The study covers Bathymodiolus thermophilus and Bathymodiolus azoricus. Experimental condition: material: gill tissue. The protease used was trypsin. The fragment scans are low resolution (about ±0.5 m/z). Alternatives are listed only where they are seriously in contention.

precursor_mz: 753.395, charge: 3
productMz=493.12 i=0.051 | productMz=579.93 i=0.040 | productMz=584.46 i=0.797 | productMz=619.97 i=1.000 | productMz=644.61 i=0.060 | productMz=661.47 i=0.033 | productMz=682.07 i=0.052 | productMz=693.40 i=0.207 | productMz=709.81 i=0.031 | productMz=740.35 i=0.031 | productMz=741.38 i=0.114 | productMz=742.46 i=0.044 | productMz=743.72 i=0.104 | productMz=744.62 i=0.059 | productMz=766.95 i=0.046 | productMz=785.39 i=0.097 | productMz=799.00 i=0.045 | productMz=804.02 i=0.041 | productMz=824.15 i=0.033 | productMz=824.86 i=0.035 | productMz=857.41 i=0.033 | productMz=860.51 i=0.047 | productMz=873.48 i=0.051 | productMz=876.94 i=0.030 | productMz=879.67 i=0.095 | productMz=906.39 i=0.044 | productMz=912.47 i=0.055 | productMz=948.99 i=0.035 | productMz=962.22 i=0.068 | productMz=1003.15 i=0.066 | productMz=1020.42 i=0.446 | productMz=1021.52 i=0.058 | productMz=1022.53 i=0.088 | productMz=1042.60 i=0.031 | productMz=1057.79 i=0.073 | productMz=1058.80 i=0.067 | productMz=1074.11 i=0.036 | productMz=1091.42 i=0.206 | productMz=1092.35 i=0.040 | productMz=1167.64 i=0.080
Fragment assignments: 860.51 y7 | 1167.64 y10 +PPI | 584.46 y10²⁺ | 619.97 y11²⁺ +A | 693.40 y12²⁺ +F | 785.39 y14²⁺ +AL | 873.48 b8 | 1020.42 b9 +F | 1091.42 b10 +A | 1042.60 b19²⁺ | 741.38 y13-NH3²⁺ or y13-H2O²⁺ | 1021.52 b9 isotope | 1092.35 b10 isotope
Best match: GNFQELALFAPPINPM(ox)DLVR (90%)
Elemental formula: C103H160N26O29S | Calculated monoisotopic mass: 2257.1565 Da | Explained intensity: 69% | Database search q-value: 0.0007 | Neutral mass: 2257.163 Da